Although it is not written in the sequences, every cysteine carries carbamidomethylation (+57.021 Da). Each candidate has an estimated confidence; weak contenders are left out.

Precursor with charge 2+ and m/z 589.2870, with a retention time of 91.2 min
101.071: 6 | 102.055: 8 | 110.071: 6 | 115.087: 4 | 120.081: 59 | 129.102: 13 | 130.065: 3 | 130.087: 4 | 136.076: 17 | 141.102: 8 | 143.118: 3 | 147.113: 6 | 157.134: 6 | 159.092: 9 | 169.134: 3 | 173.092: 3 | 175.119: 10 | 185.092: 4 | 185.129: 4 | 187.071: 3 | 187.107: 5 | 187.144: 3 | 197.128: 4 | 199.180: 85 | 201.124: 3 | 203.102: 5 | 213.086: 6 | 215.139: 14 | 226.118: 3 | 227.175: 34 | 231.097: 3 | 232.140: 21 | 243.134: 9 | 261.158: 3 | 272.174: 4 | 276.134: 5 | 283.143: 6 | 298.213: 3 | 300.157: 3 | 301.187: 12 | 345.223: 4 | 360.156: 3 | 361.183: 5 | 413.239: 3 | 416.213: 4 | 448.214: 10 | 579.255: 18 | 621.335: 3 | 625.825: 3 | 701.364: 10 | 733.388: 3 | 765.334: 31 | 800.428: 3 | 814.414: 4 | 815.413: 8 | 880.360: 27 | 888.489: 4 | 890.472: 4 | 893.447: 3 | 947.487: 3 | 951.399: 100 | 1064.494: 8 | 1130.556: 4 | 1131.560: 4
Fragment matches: y8 (951.399), a2 (199.180), b2 (227.175), y6 (765.334), y7 (880.360), y2 (232.140), y5 (579.255), y4 (448.214), y1 (175.119), Imm-W (159.092), int(IA-CO) (157.134), int(IA) (185.129), b4 (413.239), b3 (298.213), int(AD) (187.071), int(IAD) (300.157)
Proposed peptides:
1) LIADWMTDGR - 99%
Molecular formula: C51H80N14O16S; Error: -0.3 ppm; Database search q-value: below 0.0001; Measured neutral mass: 1176.559 Da

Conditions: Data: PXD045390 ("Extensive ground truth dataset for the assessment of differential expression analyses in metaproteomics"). Digestion enzyme: trypsin. Tandem mass spectra were obtained on Orbitrap Exploris 480 by means of HCD fragmentation.